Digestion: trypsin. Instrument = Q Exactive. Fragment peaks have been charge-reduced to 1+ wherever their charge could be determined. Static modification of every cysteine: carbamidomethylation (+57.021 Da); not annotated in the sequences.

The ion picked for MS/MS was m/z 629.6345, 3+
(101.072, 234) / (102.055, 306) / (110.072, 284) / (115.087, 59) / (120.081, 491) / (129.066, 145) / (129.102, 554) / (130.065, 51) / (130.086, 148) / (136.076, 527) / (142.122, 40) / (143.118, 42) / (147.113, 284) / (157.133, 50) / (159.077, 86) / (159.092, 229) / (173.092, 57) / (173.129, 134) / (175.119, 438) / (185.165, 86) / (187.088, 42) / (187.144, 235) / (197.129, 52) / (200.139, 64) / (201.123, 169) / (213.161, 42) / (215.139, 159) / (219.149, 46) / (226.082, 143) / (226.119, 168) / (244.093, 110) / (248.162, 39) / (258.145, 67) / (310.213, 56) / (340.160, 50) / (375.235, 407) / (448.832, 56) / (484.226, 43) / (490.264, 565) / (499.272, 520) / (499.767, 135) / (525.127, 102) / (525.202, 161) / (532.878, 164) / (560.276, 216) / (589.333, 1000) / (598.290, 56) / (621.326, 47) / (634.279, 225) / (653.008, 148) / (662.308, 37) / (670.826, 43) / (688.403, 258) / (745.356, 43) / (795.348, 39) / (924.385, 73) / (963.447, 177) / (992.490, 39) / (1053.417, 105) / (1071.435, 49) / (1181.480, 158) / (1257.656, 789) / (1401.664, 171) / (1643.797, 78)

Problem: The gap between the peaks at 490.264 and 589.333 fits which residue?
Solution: The separation is 99.069, consistent with valine (V) at residue mass 99.068.

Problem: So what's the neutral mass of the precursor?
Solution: The expression (m/z − 1.00728) × 3 evaluates to 1885.882 Da.

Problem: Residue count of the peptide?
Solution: 16 residues in total.

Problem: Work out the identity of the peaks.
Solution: 101.072 imm. Q; 102.055 a1; 110.072 imm. H; 120.081 imm. F; 175.119 y1; 226.082 b2-H2O; 244.093 b2; 375.235 y3; 490.264 y4; 589.333 y5; 662.308 y11-NH3(2+); 670.826 y11(2+); 688.403 y6; 795.348 b7-H2O; 924.385 b8-H2O; 1053.417 b9-H2O; 1071.435 b9; 1181.480 b10-H2O; 1643.797 y14

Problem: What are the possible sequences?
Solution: ENFGVHEEEQVVDTVR
Chance of being right: 0.99
Close rivals: nothing close

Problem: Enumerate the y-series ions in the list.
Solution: y1, y3, y4, y5, y6, y11 and y14.

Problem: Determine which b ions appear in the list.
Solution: b2 and b9.

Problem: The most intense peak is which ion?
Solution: m/z 589.333 is identified as y5, representing the last 5 residues (VDTVR), charge 1+.

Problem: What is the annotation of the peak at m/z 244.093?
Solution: At m/z 244.093 the ion is b2, which denotes the first 2 residues (EN), charge 1+.